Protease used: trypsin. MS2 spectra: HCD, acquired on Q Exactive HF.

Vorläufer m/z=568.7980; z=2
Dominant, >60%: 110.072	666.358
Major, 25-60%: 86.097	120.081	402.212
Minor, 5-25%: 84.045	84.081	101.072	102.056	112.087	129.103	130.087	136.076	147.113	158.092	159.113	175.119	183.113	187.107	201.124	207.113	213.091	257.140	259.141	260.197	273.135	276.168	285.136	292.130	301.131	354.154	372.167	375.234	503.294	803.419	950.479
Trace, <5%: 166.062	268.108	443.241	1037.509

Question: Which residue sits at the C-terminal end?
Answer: R, that is, arginine.

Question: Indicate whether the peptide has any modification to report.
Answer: No modifications to list.

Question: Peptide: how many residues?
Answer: Peptide length = 9 residues.

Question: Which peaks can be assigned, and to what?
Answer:
mz,ion
175.12,y1
276.17,y2
375.23,y3
503.29,y4
666.36,y5
803.42,y6
402.21,y6 2+
950.48,y7
1037.51,y8
187.11,b2
158.09,y1-NH3
259.14,y2-NH3
159.11,a2
183.11,VT-H2O internal
201.12,VT internal
257.14,FH-CO internal
273.14,HY-CO internal
285.14,FH internal
292.13,YQ internal
301.13,HY internal
354.15,SFH-H2O internal
372.17,SFH internal
84.05,Imm-Q-NH3
101.07,Imm-Q
110.07,Imm-H
112.09,Imm-R-NH3
120.08,Imm-F
136.08,Imm-Y

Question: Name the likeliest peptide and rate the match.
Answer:
#1 VSFHYQVTR (prob. 99%)

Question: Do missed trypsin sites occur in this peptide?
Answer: Zero missed sites.